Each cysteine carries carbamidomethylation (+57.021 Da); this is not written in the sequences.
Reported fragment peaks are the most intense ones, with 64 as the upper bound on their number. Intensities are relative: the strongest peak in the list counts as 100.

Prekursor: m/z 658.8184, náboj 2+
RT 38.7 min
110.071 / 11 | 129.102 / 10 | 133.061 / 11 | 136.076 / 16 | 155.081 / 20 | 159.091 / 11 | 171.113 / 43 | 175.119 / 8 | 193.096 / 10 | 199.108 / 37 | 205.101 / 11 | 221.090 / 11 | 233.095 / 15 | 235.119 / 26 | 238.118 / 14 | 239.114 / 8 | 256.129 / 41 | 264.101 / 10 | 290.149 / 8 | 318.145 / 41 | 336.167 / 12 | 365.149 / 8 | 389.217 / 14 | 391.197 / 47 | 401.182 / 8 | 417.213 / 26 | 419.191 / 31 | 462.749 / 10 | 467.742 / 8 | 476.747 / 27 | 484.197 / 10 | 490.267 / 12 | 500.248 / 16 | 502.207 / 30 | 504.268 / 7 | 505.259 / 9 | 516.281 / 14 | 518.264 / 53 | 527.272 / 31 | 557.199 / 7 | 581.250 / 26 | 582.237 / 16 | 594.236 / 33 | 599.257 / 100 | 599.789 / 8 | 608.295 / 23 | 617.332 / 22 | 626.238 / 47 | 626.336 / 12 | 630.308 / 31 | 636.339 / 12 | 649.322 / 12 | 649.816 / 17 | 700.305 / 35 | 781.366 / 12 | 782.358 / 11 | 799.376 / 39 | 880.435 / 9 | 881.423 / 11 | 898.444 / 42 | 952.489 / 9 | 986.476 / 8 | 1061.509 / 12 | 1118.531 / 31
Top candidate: TPGYVVTPHTMN
Confidence: 99%
Not ruled out: none close
Calculated mass: 1315.6231 Da | Share of listed intensity explained: 81% | Protein: Glutamine--tRNA ligase (QARS1, P47897) | Location: 240-251 | Order not shown by the fragments: none
Labelled peaks: {"110.071": "imm. H", "133.061": "y1", "136.076": "imm. Y", "155.081": "PG internal", "171.113": "a2", "193.096": "GY-CO internal", "199.108": "b2", "205.101": "TM-CO internal", "221.090": "GY internal", "233.095": "TM internal", "235.119": "PH internal", "238.118": "b3-H2O", "239.114": "HT internal", "256.129": "b3", "264.101": "y2", "318.145": "PGY internal", "336.167": "TPH internal", "365.149": "y3", "391.197": "a4", "401.182": "b4-H2O", "417.213": "PGYV internal", "419.191": "b4", "467.742": "b9-H2O^2+", "476.747": "b9^2+", "484.197": "y4-H2O", "490.267": "a5", "500.248": "b5-H2O", "502.207": "y4", "516.281": "PGYVV internal", "518.264": "b5", "527.272": "b10^2+", "581.250": "y5-H2O", "582.237": "y5-NH3", "599.257": "y5", "608.295": "y11^2+", "617.332": "b6", "649.816": "p-H2O^2+", "700.305": "y6", "781.366": "y7-H2O", "799.376": "y7", "880.435": "y8-H2O", "881.423": "y8-NH3", "898.444": "y8", "952.489": "b9", "1061.509": "y9", "1118.531": "y10"}

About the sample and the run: Material from Homo sapiens was analysed. The method of fragmentation was HCD.